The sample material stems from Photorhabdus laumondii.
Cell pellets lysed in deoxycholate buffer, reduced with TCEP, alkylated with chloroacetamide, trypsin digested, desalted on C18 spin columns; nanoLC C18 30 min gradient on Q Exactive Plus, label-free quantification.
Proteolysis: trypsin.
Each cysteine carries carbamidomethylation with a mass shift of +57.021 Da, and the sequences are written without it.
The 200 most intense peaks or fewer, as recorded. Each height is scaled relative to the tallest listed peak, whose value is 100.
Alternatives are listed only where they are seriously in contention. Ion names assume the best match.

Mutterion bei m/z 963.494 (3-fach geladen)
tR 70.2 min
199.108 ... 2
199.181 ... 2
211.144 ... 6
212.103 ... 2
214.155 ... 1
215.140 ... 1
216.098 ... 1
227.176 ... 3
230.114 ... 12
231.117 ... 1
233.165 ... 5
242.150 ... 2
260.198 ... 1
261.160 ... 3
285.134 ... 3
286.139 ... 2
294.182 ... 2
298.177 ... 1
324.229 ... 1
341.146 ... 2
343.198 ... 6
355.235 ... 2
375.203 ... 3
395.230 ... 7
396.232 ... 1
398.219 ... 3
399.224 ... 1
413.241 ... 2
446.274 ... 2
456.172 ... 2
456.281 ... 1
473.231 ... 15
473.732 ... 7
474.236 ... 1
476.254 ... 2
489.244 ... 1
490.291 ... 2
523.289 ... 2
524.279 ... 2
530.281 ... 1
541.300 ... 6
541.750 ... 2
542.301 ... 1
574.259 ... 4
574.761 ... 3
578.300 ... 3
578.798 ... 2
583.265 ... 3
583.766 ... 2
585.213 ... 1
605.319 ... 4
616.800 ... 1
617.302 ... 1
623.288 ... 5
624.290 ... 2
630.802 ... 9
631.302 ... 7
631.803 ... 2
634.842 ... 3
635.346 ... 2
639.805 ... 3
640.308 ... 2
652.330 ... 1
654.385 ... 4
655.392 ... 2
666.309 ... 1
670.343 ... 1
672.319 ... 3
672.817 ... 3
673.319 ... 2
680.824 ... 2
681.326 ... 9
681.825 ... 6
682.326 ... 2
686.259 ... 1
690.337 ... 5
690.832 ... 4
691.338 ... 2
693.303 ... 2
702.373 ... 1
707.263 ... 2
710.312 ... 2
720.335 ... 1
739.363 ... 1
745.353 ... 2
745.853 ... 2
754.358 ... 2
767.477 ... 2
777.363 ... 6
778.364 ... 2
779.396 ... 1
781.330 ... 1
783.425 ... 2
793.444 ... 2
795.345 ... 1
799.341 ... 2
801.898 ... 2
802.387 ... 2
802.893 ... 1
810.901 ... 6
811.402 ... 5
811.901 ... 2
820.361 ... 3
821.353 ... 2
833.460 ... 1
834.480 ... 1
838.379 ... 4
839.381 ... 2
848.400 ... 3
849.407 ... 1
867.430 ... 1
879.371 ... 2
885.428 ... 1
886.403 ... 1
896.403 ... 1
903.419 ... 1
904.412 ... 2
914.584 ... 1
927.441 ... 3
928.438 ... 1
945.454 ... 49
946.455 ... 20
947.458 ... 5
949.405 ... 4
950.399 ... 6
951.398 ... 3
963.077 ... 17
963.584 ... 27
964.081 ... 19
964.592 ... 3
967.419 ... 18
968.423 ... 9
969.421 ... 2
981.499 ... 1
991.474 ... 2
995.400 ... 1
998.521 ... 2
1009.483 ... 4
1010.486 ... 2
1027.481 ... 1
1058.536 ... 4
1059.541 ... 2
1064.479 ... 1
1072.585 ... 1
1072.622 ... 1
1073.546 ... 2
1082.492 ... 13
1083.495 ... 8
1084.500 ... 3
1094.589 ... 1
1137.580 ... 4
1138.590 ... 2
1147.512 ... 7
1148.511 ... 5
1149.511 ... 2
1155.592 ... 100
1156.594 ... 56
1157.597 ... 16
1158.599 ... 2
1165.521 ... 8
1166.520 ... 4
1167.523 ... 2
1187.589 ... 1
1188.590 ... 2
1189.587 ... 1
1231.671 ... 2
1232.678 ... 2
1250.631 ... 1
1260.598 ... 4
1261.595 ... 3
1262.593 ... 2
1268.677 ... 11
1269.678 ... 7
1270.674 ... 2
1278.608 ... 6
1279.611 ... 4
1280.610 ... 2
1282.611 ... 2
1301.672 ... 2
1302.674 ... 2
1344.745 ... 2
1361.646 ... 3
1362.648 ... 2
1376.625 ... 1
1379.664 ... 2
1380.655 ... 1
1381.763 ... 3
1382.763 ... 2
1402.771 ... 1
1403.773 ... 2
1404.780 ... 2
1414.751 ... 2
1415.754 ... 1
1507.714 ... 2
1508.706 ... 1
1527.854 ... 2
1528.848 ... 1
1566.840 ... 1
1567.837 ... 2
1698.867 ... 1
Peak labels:
* 260.198 = y2
* 490.291 = y4
* 605.319 = y5
* 777.363 = y7
* 848.400 = y8
* 945.454 = y9
* 473.231 = y9^2+
* 1058.536 = y10
* 1155.592 = y11
* 578.300 = y11^2+
* 1268.677 = y12
* 634.842 = y12^2+
* 1381.763 = y13
* 261.160 = b2
* 375.203 = b3
* 476.254 = b4
* 623.288 = b5
* 710.312 = b6
* 838.379 = b7
* 967.419 = b8
* 1064.479 = b9
* 1165.521 = b10
* 1278.608 = b11
* 1379.664 = b12
* 1507.714 = b13
* 927.441 = y9-18
* 1137.580 = y11-18
* 820.361 = b7-18
* 821.353 = b7-17
* 903.419 = b8-64
* 949.405 = b8-18
* 950.399 = b8-17
* 1147.512 = b10-18
* 1260.598 = b11-18
* 1361.646 = b12-18
* 233.165 = a2
* 682.326 = a6
* 199.108 = internal-PT
* 199.181 = internal-LL-28
* 211.144 = internal-LP
* 212.103 = internal-TQ-18
* 214.155 = internal-QL-28
* 215.140 = internal-TI
* 216.098 = internal-NT
* 227.176 = internal-LL
* 230.114 = internal-TQ
* 242.150 = internal-QL
* 324.229 = internal-LLP
* 341.146 = internal-PAGD
* 343.198 = internal-ITQ
* 355.235 = internal-QLL
* 413.241 = internal-PTIT
* 456.172 = internal-PAGDD
* 456.281 = internal-ITQL
* 541.300 = internal-PTITQ
* 585.213 = internal-PAGDDE
* 654.385 = internal-PTITQL
* 231.117 = internal-TQ iso1
* 473.732 = y9^2+ iso1
* 474.236 = y9^2+ iso2
* 542.301 = internal-PTITQ iso1
* 578.798 = y11^2+ iso1
* 624.290 = b5 iso1
* 635.346 = y12^2+ iso1
* 655.392 = internal-PTITQL iso1
* 778.364 = y7 iso1
* 839.381 = b7 iso1
* 849.407 = y8 iso1
* 928.438 = y9-18 iso1
* 946.455 = y9 iso1
* 947.458 = y9 iso2
* 951.398 = b8-17 iso1
* 968.423 = b8 iso1
* 969.421 = b8 iso2
* 1059.541 = y10 iso1
* 1138.590 = y11-18 iso1
* 1148.511 = b10-18 iso1
* 1149.511 = b10-18 iso2
* 1156.594 = y11 iso1
* 1157.597 = y11 iso2
* 1158.599 = y11 iso3
* 1166.520 = b10 iso1
* 1167.523 = b10 iso2
* 1261.595 = b11-18 iso1
* 1262.593 = b11-18 iso2
* 1269.678 = y12 iso1
* 1270.674 = y12 iso2
* 1279.611 = b11 iso1
* 1280.610 = b11 iso2
* 1362.648 = b12-18 iso1
* 1380.655 = b12 iso1
* 1382.763 = y13 iso1
* 1508.706 = b13 iso1
Rank 1: FINTM[+15.9949]SQEPTITQLLPLPAGDDETLK
Certainty: 99%
Modifications: oxidation on M5; Chemical formula: C127H206N30O44S; Monoisotopic mass: 2887.4525 Da; Bond coverage: 21 of 25; Source protein: ATP synthase gamma chain (atpG, Q7NA93); Protein positions: 175-200; Residues the ladder does not order: F1-I2, G20-D21, E23-T24, L25-K26